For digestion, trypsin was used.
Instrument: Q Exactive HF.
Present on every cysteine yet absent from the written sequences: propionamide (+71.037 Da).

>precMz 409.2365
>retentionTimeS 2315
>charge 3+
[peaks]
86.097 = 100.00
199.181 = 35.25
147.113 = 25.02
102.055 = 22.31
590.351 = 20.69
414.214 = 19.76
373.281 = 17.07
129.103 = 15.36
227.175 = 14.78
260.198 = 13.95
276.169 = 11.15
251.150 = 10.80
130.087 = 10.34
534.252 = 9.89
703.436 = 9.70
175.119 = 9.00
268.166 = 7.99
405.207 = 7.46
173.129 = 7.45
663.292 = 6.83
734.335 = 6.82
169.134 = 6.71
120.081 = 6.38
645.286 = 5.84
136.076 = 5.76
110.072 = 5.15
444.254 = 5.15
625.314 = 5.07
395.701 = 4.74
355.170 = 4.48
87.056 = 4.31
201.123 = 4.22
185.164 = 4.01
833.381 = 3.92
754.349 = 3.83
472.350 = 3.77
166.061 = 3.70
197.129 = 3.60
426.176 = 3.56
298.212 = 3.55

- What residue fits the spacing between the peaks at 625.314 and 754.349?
  The residue matching the gap of 129.035 is glutamate (E), residue mass 129.043.

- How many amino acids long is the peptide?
  Peptide length = 10 residues.

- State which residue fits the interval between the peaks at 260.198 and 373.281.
  Gap of 113.083 observed, consistent with residue mass 113.084 for leucine or isoleucine (L/I).

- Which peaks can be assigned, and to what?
  147.113 [y1 +K], 260.198 [y2 +I], 373.281 [y3 +I], 472.350 [y4 +V], 251.150 [b2 +IH], 414.214 [b3 +Y], 625.314 [b5 +PN], 754.349 [b6 +E], 129.103 [y1-H2O], 130.087 [y1-NH3], 199.181 [internal II-CO], 227.175 [internal II], 86.097 [immonium L/I], 87.056 [immonium N], 102.055 [immonium E], 110.072 [immonium H], 136.076 [immonium Y]

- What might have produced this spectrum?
  IHYPNEVIIK (confidence 99%)